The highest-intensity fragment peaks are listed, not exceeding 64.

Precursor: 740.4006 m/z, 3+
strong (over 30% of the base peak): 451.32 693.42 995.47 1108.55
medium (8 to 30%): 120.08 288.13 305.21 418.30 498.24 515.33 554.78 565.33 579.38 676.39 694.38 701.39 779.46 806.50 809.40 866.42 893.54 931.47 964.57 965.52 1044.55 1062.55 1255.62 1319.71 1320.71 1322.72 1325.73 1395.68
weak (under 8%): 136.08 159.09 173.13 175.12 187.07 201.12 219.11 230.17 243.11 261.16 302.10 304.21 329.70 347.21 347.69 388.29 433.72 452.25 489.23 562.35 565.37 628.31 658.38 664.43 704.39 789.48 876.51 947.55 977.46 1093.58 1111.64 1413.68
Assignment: [+304.2071]-M[+15.9949]IEDGEIFASINQK[+304.2071]
Confidence: very strong, 99%
Chemical formula: C85[13C]14H161N19[15N]4O31S | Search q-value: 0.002 | Protein match: COP9 signalosome complex subunit 3 (COPS3, Q9UNS2) | Precursor neutral mass: 2218.180 Da | Termini: one end was not made by the enzyme | Order not shown by the fragments: none
Annotation: y1 = 451.32, y2 = 579.38, y3 = 693.42, y3^2 = 347.21, y4 = 806.50, y5 = 893.54, y6 = 964.57, y7 = 1111.64, b1 = 452.25, b2 = 565.33, b3 = 694.38, b4 = 809.40, b5 = 866.42, b6 = 995.47, b7 = 1108.55, b8 = 1255.62, b10 = 1413.68, y2-NH3 = 562.35, y3-NH3 = 676.39, y4-NH3 = 789.48, y5-NH3 = 876.51, y6-NH3 = 947.55, b6-CH4SO = 931.47, b6-H2O = 977.46, b7-CH4SO = 1044.55, b10-H2O = 1395.68, internal SI-CO = 173.13, internal GE = 187.07, internal SI = 201.12, internal FA = 219.11, internal NQ = 243.11, internal IF = 261.16, internal EDG = 302.10, F immonium = 120.08, whole tag = 305.21

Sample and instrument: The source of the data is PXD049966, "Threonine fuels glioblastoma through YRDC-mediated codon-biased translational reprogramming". organism=Homo sapiens. The sample: strain: GSC456; material: glioblastoma stem cells; health: glioblastoma; fraction: 04. For digestion, trypsin was used. Which instrument and fragmentation? Orbitrap Fusion Lumos and HCD.